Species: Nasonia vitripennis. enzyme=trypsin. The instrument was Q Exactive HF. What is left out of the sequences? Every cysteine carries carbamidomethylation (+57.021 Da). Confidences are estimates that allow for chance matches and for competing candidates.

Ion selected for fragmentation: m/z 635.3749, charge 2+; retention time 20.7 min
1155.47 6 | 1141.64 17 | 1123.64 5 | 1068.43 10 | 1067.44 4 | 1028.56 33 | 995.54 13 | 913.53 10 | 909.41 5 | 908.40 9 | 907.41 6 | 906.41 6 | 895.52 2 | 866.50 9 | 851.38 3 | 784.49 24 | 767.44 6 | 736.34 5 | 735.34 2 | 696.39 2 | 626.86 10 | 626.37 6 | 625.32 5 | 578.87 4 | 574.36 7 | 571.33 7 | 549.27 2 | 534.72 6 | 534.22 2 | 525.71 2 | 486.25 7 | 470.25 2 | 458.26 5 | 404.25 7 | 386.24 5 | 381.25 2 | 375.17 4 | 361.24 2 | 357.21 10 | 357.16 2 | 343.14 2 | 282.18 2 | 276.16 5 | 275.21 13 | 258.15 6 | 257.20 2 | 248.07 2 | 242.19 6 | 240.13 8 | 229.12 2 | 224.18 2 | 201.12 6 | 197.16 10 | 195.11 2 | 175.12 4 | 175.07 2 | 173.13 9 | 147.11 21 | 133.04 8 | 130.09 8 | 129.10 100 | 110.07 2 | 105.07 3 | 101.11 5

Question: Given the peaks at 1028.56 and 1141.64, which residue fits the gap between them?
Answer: It works out to 113.08, which fits leucine or isoleucine (L/I) (residue mass 113.08).

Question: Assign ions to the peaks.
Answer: 147.11: y1+ +K, 275.21: y2+ +K, 404.25: y3+ +E, 574.36: y5+ +AV, 784.49: y7+ +PI, 913.53: y8+ +E, 1028.56: y9+ +D, 1141.64: y10+ +I, 571.33: y10++, 242.19: b2+ +KI, 357.21: b3+ +D, 486.25: b4+ +E, 696.39: b6+ +PI, 767.44: b7+ +A, 866.50: b8+ +V, 995.54: b9+ +E, 1123.64: b10+ +K, 129.10: y1-H2O+, 130.09: y1-NH3+, 257.20: y2-H2O+, 386.24: y3-H2O+, 895.52: y8-H2O+, 224.18: b2-H2O+, 101.11: a1+, 458.26: a4+, 626.37: prec-H2O++, 626.86: prec-NH3++, 201.12: int(ID-CO), 229.12: int(ID), 240.13: int(EK-H2O), 258.15: int(EK), 282.18: int(PIA), 381.25: int(PIAV)

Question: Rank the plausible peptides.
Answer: KIDEPIAVEKK, almost certain